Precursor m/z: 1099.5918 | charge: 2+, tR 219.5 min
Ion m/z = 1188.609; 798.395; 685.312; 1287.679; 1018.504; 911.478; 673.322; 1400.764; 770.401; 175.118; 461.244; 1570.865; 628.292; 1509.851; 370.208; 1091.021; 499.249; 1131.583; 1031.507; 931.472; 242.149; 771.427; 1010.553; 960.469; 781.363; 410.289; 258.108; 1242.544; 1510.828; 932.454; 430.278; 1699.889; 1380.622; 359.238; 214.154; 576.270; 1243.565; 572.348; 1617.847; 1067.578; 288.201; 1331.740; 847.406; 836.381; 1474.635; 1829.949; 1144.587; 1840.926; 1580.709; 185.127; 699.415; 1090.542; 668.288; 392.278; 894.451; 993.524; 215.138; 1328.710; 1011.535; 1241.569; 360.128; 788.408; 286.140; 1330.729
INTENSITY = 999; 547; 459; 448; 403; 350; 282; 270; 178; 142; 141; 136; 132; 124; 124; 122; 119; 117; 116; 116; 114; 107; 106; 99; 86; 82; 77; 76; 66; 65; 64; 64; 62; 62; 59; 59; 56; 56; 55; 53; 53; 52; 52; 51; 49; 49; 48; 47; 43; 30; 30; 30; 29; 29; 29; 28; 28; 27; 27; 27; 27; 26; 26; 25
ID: [Carbamidomethyl]-LAQEEGLLVGISC[Carbamidomethyl]GAAAAAAIR (prob. 0.40)
Observed mass: 2197.169 Da
Labelled peaks: y1 175.118, internal-AI 185.127, a2 214.154, b2 242.149, internal-QE 258.108, y2 288.201, y3 359.238, b3 370.208, y4 430.278, b4 499.249, y6 572.348, b5 628.292, b6-NH3 668.288, b6 685.312, a7 770.401, b7-NH3 781.363, b7 798.395, b8-NH3 894.451, b8 911.478, y10 931.472, b9-NH3 993.524, b9 1010.553, y11 1018.504, b10 1067.578, y12 1131.583, y13 1188.609, y14 1287.679, y15 1400.764, y17 1570.865

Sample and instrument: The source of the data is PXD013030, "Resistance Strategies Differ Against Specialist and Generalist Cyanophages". Protease for the digest: trypsin. Precursors were fragmented using HCD; instrument: Q Exactive.